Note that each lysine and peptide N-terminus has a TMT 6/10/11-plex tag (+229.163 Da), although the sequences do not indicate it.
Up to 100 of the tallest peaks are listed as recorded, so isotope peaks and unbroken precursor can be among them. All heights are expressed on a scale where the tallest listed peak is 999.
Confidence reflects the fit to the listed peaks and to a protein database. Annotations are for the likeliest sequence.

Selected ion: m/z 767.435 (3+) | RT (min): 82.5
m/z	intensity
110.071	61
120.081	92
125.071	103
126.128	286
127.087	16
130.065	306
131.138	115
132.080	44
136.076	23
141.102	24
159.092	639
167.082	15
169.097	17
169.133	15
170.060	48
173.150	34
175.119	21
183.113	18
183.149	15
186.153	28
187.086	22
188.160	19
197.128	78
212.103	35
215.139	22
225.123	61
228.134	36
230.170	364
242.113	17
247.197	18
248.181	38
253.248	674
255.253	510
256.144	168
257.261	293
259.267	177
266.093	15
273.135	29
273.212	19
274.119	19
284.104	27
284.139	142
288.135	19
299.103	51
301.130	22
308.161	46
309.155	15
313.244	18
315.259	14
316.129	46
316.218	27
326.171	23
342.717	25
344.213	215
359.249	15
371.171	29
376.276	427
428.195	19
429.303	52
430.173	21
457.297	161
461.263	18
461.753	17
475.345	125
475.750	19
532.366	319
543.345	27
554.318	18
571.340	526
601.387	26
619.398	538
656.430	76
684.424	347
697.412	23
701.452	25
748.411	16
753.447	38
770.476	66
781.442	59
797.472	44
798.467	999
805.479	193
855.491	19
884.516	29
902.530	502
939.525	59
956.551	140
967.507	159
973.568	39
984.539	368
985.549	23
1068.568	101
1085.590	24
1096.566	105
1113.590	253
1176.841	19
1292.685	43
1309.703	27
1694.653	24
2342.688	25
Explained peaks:
376.276 y1
475.345 y2
532.366 y3
619.398 y4
805.479 y5
902.530 y6
973.568 y7
344.213 b1
457.297 b2
571.340 b3
684.424 b4
798.467 b5
984.539 b6
1113.590 b7
359.249 y1-17
601.387 y4-18
884.516 y6-18
554.318 b3-17
781.442 b5-17
1096.566 b7-17
1309.703 b9-18
316.218 a1
429.303 a2
543.345 a3
656.430 a4
770.476 a5
956.551 a6
1085.590 a7
141.102 internal AP-28
169.097 internal AP
197.128 internal LT-18
215.139 internal LT
228.134 internal LN
256.144 internal PW-28
273.135 internal NW-28
274.119 internal WS
284.139 internal PW
288.135 internal WE-28
301.130 internal NW
316.129 internal WE
371.171 internal PWS
428.195 internal PWSG
430.173 internal NWE
159.092 immonium W
230.170 cleaved tag
126.128 reporter ion
131.138 reporter ion
985.549 b6 isotope
Interpretation: NLNLNWELTAPWSGVK (prob. 99%)
Mods: only the fixed ones
Cleavages seen: 14 of 15
Source protein: soluble epoxide hydrolase (KIW84_030578, A0A9D4XT00)
Precursor neutral mass: 2299.283 Da
Residues whose order the peaks leave open: L8-T9

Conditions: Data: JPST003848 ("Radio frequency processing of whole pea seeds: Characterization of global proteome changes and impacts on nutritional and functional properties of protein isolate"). Organism: Lathyrus oleraceus subsp. oleraceus. Digested with trypsin. Mass spectrometer used: Q Exactive.